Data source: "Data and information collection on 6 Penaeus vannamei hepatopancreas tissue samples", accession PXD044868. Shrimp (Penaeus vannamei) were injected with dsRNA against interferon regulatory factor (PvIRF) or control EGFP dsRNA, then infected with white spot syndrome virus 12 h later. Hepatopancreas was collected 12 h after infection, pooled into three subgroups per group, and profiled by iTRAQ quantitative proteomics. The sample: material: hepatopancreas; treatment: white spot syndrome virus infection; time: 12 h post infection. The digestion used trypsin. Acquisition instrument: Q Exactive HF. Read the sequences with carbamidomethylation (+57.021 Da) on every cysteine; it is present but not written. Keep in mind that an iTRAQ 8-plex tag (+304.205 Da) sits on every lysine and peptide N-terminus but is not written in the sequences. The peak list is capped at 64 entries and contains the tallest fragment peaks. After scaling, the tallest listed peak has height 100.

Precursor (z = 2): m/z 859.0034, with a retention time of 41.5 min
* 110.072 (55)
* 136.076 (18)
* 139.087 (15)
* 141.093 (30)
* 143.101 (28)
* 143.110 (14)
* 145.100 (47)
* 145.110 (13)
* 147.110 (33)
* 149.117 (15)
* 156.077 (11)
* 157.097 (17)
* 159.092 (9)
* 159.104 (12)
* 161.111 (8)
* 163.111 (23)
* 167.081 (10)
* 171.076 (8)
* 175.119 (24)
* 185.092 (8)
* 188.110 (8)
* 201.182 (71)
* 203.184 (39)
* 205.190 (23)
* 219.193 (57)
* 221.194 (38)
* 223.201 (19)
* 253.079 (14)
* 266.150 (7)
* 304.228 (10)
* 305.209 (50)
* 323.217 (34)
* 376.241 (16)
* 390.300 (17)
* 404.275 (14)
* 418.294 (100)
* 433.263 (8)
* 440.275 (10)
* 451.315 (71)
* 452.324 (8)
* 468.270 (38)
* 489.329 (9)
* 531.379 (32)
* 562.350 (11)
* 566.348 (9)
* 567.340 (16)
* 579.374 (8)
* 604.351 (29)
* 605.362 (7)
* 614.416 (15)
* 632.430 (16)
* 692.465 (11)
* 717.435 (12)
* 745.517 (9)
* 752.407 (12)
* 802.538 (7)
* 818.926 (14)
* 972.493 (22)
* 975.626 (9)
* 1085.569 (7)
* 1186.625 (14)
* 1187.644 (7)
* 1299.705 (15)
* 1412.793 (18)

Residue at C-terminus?
K = lysine.

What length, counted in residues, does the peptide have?
Number of residues: 10.

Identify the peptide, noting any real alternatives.
IITIGYGEDK (prob. 99%)

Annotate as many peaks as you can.
Imm-Y at 136.076, a1+ at 390.300, b1+ at 418.294, y1+ at 451.315, b2+ at 531.379, y2+ at 566.348, b3-H2O+ at 614.416, b3+ at 632.430, b4+ at 745.517, y4+ at 752.407, b5+ at 802.538, y6+ at 972.493, y7+ at 1085.569, y8+ at 1186.625, y9+ at 1299.705